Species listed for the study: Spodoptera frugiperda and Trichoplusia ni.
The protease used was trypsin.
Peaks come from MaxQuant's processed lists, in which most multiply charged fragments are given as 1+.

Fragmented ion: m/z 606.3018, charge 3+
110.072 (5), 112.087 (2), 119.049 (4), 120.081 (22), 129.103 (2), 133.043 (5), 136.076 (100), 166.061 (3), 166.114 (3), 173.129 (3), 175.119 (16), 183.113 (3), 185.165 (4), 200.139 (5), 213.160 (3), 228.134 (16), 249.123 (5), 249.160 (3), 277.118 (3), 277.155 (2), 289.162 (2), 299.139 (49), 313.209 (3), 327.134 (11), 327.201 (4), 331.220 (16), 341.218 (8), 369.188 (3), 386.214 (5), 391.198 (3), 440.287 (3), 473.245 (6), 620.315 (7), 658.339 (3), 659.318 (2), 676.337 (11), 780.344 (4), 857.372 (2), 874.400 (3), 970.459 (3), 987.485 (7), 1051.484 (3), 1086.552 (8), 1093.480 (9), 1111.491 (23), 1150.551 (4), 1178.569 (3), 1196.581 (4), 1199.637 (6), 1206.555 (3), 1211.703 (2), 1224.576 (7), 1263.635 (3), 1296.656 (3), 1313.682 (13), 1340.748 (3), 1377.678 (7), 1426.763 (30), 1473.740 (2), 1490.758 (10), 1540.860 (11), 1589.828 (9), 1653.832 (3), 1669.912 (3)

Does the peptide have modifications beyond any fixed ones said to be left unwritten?
Reportable modification: yes; oxidation on M8.

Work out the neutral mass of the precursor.
1815.884 Da = 3 × (m/z − 1.00728).

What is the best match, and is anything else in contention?
- YYLNLVLM(+15.99)DTEDRR (99%)

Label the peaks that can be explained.
R-NH3 immonium: 112.09
Y immonium: 136.08
y2^2+: 166.11
y1: 175.12
internal LV-CO: 185.17
internal LN-CO: 200.14
internal LV: 213.16
internal LN: 228.13
internal YL-CO: 249.16
internal YL: 277.16
a2: 299.14
y2-H2O: 313.21
b2: 327.13
internal NLV: 327.20
y2: 331.22
internal LNL: 341.22
internal YLN: 391.20
internal LNLV: 440.29
y5: 676.34
y7-CH4SO: 874.40
y8-CH4SO: 987.49
y8: 1051.48
y9-CH4SO: 1086.55
y9: 1150.55
y10-CH4SO: 1199.64
y10: 1263.64
y11-CH4SO: 1313.68
y11: 1377.68
y12-CH4SO: 1426.76
y12-NH3: 1473.74
y12: 1490.76
y13-CH4SO: 1589.83
y13: 1653.83